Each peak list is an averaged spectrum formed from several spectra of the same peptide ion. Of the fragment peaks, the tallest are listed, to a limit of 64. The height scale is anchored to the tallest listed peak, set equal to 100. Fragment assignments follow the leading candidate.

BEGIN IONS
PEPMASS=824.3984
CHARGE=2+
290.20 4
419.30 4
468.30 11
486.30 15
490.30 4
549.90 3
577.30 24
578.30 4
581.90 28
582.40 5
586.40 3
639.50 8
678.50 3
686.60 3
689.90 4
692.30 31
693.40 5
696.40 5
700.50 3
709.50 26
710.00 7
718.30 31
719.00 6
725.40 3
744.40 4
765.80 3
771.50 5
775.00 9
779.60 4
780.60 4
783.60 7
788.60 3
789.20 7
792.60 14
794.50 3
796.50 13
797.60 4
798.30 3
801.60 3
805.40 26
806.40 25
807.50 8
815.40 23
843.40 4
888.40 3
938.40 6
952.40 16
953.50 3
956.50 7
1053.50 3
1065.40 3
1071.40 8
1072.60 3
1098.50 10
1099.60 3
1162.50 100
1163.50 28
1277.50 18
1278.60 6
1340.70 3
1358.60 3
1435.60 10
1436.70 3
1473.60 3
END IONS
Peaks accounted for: y2 +DR 290.20, y3 +E 419.30, y4 +A 490.30, y5 +S 577.30, y6 +D 692.30, y7 +I 805.40, y8 +M[+15.9949] 952.40, y9 +L 1065.40, y10 +P 1162.50, y10++ 581.90, y11 +D 1277.50, y11++ 639.50, y12++ +T 689.90, y13 +G 1435.60, y13++ 718.30, y14++ +L 775.00, b5 486.30, b7 +PL 696.40, b8 +M[+15.9949] 843.40, b9 +I 956.50, b10 +D 1071.40, b13 +SAE 1358.60, b14 +D 1473.60, y13-H2O++ 709.50, b5-H2O 468.30, b7-H2O 678.50, b9-H2O 938.40, b10-H2O 1053.50, b13-H2O 1340.70, precursor-H2O++ 815.40, y5 13C 578.30, y6 13C 693.40, y8 13C 953.50, b10 13C 1072.60, y10 13C 1163.50, y11 13C 1278.60, y13 13C 1436.70
Suggested sequence: VLGTDPLM[+15.9949]IDSAEDR, 0.99
Calculated mass: 1646.7822 Da; Matched intensity: 76%; Bond coverage: 14 of 14; From protein: Carbamoyl phosphate synthase arginine-specific large chain, mitochondrial (arg4, O94313); Species: Schizosaccharomyces pombe; Residues whose order the peaks leave open: none

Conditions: Taxon: Schizosaccharomyces pombe. Precursors were fragmented using CID. MS2 resolution: low (0.5 m/z tolerance).